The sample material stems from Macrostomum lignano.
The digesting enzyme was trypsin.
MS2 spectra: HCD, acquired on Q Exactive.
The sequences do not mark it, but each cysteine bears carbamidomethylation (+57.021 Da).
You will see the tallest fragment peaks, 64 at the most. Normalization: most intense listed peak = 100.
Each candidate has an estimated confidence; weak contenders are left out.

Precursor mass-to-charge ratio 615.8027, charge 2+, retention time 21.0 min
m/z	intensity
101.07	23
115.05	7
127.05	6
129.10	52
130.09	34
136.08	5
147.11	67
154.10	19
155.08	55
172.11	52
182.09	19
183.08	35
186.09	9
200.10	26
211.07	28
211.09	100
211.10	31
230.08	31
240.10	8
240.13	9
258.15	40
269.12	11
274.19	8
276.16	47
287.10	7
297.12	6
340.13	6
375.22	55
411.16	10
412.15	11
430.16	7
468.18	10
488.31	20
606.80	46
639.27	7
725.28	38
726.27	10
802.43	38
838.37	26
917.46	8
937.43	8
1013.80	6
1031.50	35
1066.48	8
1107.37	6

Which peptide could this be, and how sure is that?
#1 QAGGDGQEIVEK 99%

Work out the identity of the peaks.
ion	m/z
a1	101.07
int GG	115.05
y1-H2O	129.10
y1-NH3	130.09
y1	147.11
a2	172.11
b2-H2O	182.09
b2-NH3	183.08
int GQ	186.09
b2	200.10
int GGD	230.08
b3-NH3	240.10
y2-H2O	258.15
y2	276.16
int GGDG	287.10
b4-NH3	297.12
y3	375.22
b5-H2O	411.16
b5-NH3	412.15
int DGQE	430.16
b6-H2O	468.18
y4	488.31
precursor-H2O^2+	606.80
b8-H2O	725.28
b8-NH3	726.27
y7	802.43
b9-H2O	838.37
y8	917.46
b10-H2O	937.43
y10	1031.50
b11-H2O	1066.48